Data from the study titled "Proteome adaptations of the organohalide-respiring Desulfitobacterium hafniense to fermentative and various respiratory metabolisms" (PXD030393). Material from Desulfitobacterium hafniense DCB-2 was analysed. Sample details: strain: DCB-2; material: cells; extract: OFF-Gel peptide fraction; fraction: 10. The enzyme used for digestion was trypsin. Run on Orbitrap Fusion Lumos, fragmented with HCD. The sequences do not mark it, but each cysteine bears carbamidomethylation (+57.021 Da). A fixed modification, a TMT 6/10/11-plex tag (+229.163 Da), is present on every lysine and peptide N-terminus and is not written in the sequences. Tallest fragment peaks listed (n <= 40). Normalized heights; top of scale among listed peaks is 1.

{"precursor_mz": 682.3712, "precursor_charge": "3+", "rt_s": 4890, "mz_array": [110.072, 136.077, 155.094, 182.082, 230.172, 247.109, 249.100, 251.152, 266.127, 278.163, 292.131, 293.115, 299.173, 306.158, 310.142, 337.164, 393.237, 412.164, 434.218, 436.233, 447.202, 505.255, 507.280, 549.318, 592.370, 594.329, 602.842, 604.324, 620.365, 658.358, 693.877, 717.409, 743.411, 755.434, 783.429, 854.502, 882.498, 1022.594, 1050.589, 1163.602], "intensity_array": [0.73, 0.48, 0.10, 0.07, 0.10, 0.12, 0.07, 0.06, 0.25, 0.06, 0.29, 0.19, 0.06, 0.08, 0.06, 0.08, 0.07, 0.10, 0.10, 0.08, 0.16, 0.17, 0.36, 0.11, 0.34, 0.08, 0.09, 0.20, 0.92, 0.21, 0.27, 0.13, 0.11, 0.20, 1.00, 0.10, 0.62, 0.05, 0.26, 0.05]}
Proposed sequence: YGGIYVPAHQAVIHQY (99%)
Modifications: only the fixed ones | Formula: C94[13C]4H142N23[15N]O24 | Precursor error: +9.0 ppm | Bond coverage: 13 of 15 | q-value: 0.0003 | Protein: Aconitate hydratase domain protein (Dhaf_1133, B8FZW9) | Organism: Desulfitobacterium hafniense | Termini: one end was not made by the enzyme | Order not shown by the fragments: P7-A8
Matched peaks: {"y1+": 182.082, "y2+": 310.142, "y3+": 447.202, "y10+": 1163.602, "b1+": 393.237, "b3+": 507.280, "b4+": 620.365, "b5+": 783.429, "b6+": 882.498, "b8+": 1050.589, "b9++": 594.329, "b10++": 658.358, "b11++": 693.877, "b12++": 743.411, "y2-H2O+": 292.131, "y2-NH3+": 293.115, "a4+": 592.370, "a5+": 755.434, "a6+": 854.502, "a8+": 1022.594, "internal-IH": 251.152, "internal-HQ": 266.127, "internal-QAV": 299.173, "internal-PAH": 306.158, "internal-AHQ": 337.164, "internal-PAHQ": 434.218, "internal-HQAV": 436.233, "internal-PAHQA": 505.255, "internal-PAHQAV": 604.324, "Imm-H": 110.072, "Imm-Y": 136.077, "intact tag": 230.172}